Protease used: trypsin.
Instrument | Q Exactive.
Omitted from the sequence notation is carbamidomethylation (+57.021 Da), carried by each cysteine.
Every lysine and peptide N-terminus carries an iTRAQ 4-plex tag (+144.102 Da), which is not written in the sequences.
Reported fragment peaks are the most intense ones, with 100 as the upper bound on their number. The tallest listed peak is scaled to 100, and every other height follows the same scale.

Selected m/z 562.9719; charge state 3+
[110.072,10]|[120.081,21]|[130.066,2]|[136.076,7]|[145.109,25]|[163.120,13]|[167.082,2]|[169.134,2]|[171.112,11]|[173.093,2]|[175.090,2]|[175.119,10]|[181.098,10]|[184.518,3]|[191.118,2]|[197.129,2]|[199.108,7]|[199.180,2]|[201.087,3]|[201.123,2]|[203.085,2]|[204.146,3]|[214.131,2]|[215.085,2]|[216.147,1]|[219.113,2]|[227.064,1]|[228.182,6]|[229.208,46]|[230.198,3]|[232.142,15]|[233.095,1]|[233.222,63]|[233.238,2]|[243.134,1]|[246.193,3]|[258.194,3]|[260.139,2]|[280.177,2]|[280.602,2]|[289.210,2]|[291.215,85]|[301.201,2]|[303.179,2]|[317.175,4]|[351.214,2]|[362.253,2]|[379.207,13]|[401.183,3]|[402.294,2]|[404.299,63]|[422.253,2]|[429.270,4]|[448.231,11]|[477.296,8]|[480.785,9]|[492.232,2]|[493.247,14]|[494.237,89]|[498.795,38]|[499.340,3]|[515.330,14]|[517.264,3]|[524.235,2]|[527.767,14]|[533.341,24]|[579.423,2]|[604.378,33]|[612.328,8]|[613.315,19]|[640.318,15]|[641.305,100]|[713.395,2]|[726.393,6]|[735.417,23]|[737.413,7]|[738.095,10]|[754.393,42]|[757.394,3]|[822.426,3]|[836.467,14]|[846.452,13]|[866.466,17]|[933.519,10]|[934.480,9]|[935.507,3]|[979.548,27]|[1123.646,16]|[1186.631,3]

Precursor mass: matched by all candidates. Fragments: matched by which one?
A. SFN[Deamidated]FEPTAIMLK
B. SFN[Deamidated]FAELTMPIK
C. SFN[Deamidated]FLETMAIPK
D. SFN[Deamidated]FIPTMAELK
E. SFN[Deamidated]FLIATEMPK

Candidate D: SFN[Deamidated]FIPTMAELK. The b and y ion matches total 6 for A, 6 for B, 7 for C, 12 for D and 7 for E.

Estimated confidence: very high
Matched peaks:
- 120.081: immonium F
- 145.109: whole tag
- 171.112: internal PT-CO
- 173.093: internal AE-CO
- 175.090: internal MA-CO
- 181.098: internal PT-H2O
- 199.108: internal PT
- 201.087: internal AE
- 203.085: internal MA
- 204.146: a1
- 215.085: internal TM-H2O
- 232.142: b1
- 233.095: internal TM
- 243.134: internal EL
- 291.215: y1
- 351.214: a2
- 379.207: b2
- 401.183: internal PTMA
- 404.299: y2
- 494.237: b3
- 515.330: y3-H2O
- 533.341: y3
- 604.378: y4
- 613.315: a4
- 641.305: b4
- 726.393: a5
- 735.417: y5
- 754.393: b5
- 836.467: y6
- 933.519: y7
- 934.480: b7-H2O